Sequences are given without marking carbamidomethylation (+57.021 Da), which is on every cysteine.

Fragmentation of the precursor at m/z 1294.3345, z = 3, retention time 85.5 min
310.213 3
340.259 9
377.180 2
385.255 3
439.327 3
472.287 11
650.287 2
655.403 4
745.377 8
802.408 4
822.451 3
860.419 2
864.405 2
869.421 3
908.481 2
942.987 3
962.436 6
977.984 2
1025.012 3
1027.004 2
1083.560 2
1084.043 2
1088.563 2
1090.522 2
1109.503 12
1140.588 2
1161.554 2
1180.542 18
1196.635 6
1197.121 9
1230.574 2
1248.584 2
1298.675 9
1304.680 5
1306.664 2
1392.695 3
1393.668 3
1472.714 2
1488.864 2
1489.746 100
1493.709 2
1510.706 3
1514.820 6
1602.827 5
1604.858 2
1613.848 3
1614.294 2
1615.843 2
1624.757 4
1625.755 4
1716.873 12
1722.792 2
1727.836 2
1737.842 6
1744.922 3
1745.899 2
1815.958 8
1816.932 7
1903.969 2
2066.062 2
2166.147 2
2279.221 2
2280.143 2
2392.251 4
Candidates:
#1 LLIVTDPATDHQPITEASYVNIPVIAFCNTDSPLR 99%
Modifications: only the fixed ones
Formula: C173H274N44O55S
Precursor error: +2.6 ppm
Share of listed intensity explained: 71%
Source protein: Small ribosomal subunit protein uS2 (100116902, A0A7M7H7K0)
Location: 123-157
Protein's organism: Nasonia vitripennis
Neutral mass: 3879.982 Da
Order taken from the database: T5-D6, P7-Q12, P13-I14, T15-E16, S18-Y19, V24-I25, N29-D31, P33-R35
Annotation:
  385.255 y3
  472.287 y4
  802.408 y7
  962.436 y8
  1109.503 y9
  1180.542 y10
  1392.695 y12
  1489.746 y13
  745.377 y13++
  1602.827 y14
  1716.873 y15
  340.259 b3
  439.327 b4
  655.403 b6
  1304.680 b12
  1514.820 b14
  1744.922 b16
  1815.958 b17
  908.481 b17++
  2066.062 b19
  2392.251 b22
  1196.635 b22++
  1472.714 y13-NH3
  942.987 b18-H2O++
  1025.012 b19-NH3++
  310.213 int(IPV)
  377.180 int(YVN)
  650.287 int(PATDHQ)

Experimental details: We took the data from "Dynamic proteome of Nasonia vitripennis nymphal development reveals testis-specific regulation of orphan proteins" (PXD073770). Species sampled: Nasonia vitripennis. Protease: trypsin. The data come from Q Exactive HF.